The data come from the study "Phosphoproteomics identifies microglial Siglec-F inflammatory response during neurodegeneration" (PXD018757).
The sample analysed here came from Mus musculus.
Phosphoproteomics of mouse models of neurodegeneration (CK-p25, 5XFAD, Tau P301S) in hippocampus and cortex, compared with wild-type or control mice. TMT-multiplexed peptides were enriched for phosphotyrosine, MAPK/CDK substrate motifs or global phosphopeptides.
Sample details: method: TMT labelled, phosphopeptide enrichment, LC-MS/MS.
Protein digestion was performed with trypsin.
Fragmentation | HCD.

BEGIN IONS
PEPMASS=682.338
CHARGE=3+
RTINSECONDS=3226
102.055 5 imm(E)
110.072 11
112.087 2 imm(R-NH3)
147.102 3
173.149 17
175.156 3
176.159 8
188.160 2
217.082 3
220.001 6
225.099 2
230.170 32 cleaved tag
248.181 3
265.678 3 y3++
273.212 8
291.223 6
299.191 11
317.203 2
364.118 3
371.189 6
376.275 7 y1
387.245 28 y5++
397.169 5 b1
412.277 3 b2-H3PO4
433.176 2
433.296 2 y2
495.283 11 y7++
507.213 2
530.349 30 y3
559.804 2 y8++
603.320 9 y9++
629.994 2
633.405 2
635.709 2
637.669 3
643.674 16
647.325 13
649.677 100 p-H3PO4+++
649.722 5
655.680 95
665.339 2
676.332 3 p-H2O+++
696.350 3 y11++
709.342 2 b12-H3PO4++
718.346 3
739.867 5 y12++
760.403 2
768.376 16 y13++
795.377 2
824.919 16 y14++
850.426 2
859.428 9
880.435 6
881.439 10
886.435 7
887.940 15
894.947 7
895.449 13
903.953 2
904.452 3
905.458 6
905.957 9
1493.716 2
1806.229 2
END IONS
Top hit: (tmt)-S(ph)LGSGESESESRPGK(tmt), 98%
Modified residues: a TMT 6/10/11-plex tag on the N-terminus, phosphorylation on S1 and a TMT 6/10/11-plex tag on K15
Theoretical neutral mass: 2043.9880 Da
Bonds covered: 11 of 14
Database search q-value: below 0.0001
Organism: Mus musculus
Observed mass: 2043.992 Da